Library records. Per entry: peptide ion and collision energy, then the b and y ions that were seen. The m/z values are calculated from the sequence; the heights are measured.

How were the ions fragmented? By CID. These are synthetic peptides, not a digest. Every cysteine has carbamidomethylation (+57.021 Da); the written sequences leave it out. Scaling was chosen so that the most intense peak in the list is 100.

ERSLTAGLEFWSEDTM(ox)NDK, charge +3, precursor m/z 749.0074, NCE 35
262.14 4 y2+
286.15 2 b2+
329.68 1 b6++
358.19 2 b7++
373.18 2 b3+
376.18 14 y3+
414.73 6 b8++
434.67 2 y7++
478.19 10 y8++
479.25 10 b9++
486.27 4 b4+
523.22 18 y4+
552.79 24 b10++
571.23 23 y9++
587.31 7 b5+
624.27 20 y5+
644.76 37 y10++
645.83 99 b11++
658.35 12 b6+
689.34 48 b12++
709.28 15 y11++
715.37 9 b7+
739.29 62 y6+
753.86 3 b13++
765.82 3 y12++
794.34 7 y13++
811.38 37 b14++
828.46 14 b8+
829.85 7 y14++
861.90 24 b15++
868.34 47 y7+
880.38 4 y15++
935.42 42 b16++
936.92 5 y16++
955.37 100 y8+
957.50 52 b9+
980.44 5 y17++
992.44 23 b17++
1049.95 39 b18++
1058.49 4 y18++
1104.57 32 b10+
1141.45 30 y9+
1288.52 12 y10+
1290.65 5 b11+
1377.68 1 b12+
1417.56 3 y11+

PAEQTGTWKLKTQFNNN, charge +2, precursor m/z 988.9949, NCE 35
298.14 3 b3+
361.15 3 y3+
426.20 7 b4+
508.22 10 y4+
527.25 8 b5+
553.80 5 y9++
556.79 2 b10++
584.27 6 b6+
620.84 4 b11++
636.27 8 y5+
671.36 3 b12++
685.32 7 b7+
697.36 2 y11++
735.39 8 b13++
737.32 6 y6+
808.93 13 b14++
840.43 20 y14++
865.42 45 y7+
871.39 11 b8+
922.97 100 b16++
940.47 14 y16++
978.50 5 y8+
999.49 6 b9+
1106.60 7 y9+
1112.57 16 b10+
1240.67 20 b11+
1292.67 10 y10+
1341.72 38 b12+
1393.72 1 y11+
1450.74 15 y12+
1469.77 19 b13+
1551.79 3 y13+
1616.84 9 b14+

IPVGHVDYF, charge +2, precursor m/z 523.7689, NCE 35
166.09 9 y1+
211.14 4 b2+
310.21 2 b3+
329.15 16 y2+
359.70 5 b7++
367.23 1 b4+
418.70 4 y7++
441.23 19 b8++
444.18 5 y3+
467.23 100 y8++
504.29 32 b5+
543.24 2 y4+
603.36 15 b6+
680.30 2 y5+
718.39 32 b7+
737.33 6 y6+
836.39 18 y7+
881.45 42 b8+
933.45 18 y8+

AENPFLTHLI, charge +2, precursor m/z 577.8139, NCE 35
201.09 19 b2+
245.19 4 y2+
315.13 26 b3+
372.23 2 y6++
382.24 12 y3+
412.18 5 b4+
420.75 7 y7++
455.72 7 b8++
477.77 87 y8++
483.29 39 y4+
512.27 33 b9++
542.30 11 y9++
559.25 15 b5+
596.38 19 y5+
672.34 23 b6+
743.45 7 y6+
773.38 7 b7+
840.50 100 y7+
910.44 8 b8+
954.54 41 y8+
1023.53 6 b9+

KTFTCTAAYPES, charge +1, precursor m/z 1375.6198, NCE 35
739.34 2 b6+
810.38 6 b7+
881.42 13 b8+
898.36 2 y8+
999.41 2 y9+
1044.48 100 b9+
1141.53 2 b10+
1270.58 12 b11+